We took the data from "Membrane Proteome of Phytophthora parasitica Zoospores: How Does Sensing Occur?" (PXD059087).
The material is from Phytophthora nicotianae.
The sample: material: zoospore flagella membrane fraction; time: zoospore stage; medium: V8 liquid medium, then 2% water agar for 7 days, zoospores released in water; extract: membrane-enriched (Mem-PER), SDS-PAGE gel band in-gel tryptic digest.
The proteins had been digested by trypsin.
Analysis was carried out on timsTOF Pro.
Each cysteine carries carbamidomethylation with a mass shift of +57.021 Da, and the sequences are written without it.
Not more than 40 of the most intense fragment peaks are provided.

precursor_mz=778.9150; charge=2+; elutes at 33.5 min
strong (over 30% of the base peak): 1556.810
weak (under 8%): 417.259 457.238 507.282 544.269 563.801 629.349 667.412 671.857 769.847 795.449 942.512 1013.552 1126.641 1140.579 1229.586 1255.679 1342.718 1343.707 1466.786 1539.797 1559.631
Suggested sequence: DVSELAFQHLLER
Probability: 0.99
Runners-up: none in contention
PTMs: none
Explained intensity: 85%
Backbone bonds with an ion: 7 of 12
Measured neutral mass: 1555.815 Da
Residues the ladder does not order: D1-V2, Q8-L10, L11-R13
Peak annotations: y8²⁺ at 507.282, b5 at 544.269, y11²⁺ at 671.857, y6 at 795.449, y7 at 942.512, y8 at 1013.552, y9 at 1126.641, b10 at 1140.579, y10 at 1255.679, y11 at 1342.718, parent at 1556.810